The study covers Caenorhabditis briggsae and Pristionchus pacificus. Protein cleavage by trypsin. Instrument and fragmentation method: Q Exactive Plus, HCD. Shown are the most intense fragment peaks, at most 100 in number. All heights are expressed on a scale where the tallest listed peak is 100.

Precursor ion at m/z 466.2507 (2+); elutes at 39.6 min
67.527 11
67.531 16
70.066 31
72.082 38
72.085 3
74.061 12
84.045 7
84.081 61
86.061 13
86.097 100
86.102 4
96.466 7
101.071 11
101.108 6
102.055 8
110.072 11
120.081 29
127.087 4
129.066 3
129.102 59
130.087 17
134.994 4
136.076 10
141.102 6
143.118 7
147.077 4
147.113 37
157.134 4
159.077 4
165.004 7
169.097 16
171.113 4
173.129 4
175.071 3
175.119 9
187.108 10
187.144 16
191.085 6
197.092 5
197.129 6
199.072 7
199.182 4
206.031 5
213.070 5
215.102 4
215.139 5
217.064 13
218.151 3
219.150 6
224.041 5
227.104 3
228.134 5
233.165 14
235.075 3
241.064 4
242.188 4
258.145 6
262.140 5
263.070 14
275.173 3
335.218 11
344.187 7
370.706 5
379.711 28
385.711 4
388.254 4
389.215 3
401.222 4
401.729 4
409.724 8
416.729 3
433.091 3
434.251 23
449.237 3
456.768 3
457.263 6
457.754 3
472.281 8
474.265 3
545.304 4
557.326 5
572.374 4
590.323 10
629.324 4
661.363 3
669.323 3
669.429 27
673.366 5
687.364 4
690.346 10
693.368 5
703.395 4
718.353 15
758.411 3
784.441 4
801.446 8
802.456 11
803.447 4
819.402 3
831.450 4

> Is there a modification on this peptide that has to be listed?
Yes, the peptide is modified: oxidation on M1.

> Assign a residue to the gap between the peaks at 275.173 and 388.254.
Measured gap 113.081 versus residue mass 113.084: a match to leucine or isoleucine (L/I).

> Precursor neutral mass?
The m/z less the proton mass (1.00728), all multiplied by 2, is 930.487 Da.

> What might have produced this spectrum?
M[+15.9949]DPAILQK (0.99)

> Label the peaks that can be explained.
| m/z | ion |
|---|---|
| 70.066 | imm(P) |
| 84.045 | imm(Q-NH3) |
| 84.081 | imm(K-NH3) |
| 86.097 | imm(L/I) |
| 101.071 | imm(Q) |
| 101.108 | imm(K) |
| 129.102 | y1-H2O |
| 130.087 | y1-NH3 |
| 147.113 | y1 |
| 199.072 | b2-CH4SO |
| 235.075 | a2 |
| 258.145 | y2-NH3 |
| 263.070 | b2 |
| 275.173 | y2 |
| 335.218 | y6++ |
| 388.254 | y3 |
| 434.251 | parent-CH4SO++ |
| 572.374 | y5 |
| 669.429 | y6 |

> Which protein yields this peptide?
Uncharacterized protein (WBGene00118203, A0A2A6D0L3, Pristionchus pacificus), residues 916 to 923.

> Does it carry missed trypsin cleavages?
No missed sites.

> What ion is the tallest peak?
For m/z 86.097, the assignment is imm(L/I): the immonium ion of leucine or isoleucine.

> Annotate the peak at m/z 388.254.
m/z 388.254: y3, the last 3 residues (LQK), charge 1+.